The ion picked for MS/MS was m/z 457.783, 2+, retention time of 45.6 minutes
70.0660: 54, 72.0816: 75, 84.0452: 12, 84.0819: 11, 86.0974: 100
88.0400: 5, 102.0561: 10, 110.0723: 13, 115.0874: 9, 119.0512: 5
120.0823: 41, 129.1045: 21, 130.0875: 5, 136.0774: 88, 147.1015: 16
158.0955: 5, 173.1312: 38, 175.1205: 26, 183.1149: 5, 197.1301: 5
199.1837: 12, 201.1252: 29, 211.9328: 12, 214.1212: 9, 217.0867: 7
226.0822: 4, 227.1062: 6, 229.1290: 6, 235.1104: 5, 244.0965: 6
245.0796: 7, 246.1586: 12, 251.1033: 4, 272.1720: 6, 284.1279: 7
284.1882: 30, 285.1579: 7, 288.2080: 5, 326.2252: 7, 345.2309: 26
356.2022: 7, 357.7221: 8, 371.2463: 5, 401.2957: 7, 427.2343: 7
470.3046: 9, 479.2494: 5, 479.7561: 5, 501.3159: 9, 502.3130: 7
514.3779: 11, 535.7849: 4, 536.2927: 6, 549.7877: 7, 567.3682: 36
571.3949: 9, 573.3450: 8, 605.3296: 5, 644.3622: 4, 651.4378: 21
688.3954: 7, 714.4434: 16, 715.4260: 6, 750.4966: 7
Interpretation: TVFPVVPR [99%]
Elemental formula: C44H71N11O10 | Calculated mass: 913.5385 Da | Backbone bonds with an ion: 6 of 7 | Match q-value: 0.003 | Observed mass: 913.551 Da | Termini: one end was not made by the enzyme | Residues the ladder does not order: T1-V2
Ion assignments:
70.0660: 54 = immonium P, 72.0816: 75 = immonium V, 84.0452: 12 = none, 84.0819: 11 = none, 86.0974: 100 = none
88.0400: 5 = none, 102.0561: 10 = none, 110.0723: 13 = none, 115.0874: 9 = none, 119.0512: 5 = none
120.0823: 41 = immonium F, 129.1045: 21 = none, 130.0875: 5 = none, 136.0774: 88 = none, 147.1015: 16 = none
158.0955: 5 = y1-NH3, 173.1312: 38 = a2, 175.1205: 26 = y1, 183.1149: 5 = b2-H2O, 197.1301: 5 = internal PV
199.1837: 12 = none, 201.1252: 29 = b2, 211.9328: 12 = none, 214.1212: 9 = none, 217.0867: 7 = none
226.0822: 4 = none, 227.1062: 6 = none, 229.1290: 6 = none, 235.1104: 5 = none, 244.0965: 6 = none
245.0796: 7 = none, 246.1586: 12 = none, 251.1033: 4 = none, 272.1720: 6 = y2, 284.1279: 7 = none
284.1882: 30 = y5^2+, 285.1579: 7 = none, 288.2080: 5 = none, 326.2252: 7 = none, 345.2309: 26 = none
356.2022: 7 = none, 357.7221: 8 = y6^2+, 371.2463: 5 = y3, 401.2957: 7 = none, 427.2343: 7 = b4-H2O
470.3046: 9 = y4, 479.2494: 5 = none, 479.7561: 5 = none, 501.3159: 9 = none, 502.3130: 7 = none
514.3779: 11 = none, 535.7849: 4 = none, 536.2927: 6 = none, 549.7877: 7 = none, 567.3682: 36 = y5
571.3949: 9 = none, 573.3450: 8 = none, 605.3296: 5 = none, 644.3622: 4 = none, 651.4378: 21 = none
688.3954: 7 = none, 714.4434: 16 = y6, 715.4260: 6 = none, 750.4966: 7 = none

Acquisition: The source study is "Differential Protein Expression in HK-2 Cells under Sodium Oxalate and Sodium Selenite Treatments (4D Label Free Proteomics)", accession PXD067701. The specimen is from Homo sapiens. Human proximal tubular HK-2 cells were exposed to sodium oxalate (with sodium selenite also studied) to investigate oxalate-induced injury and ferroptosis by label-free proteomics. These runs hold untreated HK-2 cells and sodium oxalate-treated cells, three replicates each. The sample: strain: HK-2; material: cells. Proteins were subjected to digestion with trypsin. Fragmentation: HCD; instrument: Q Exactive.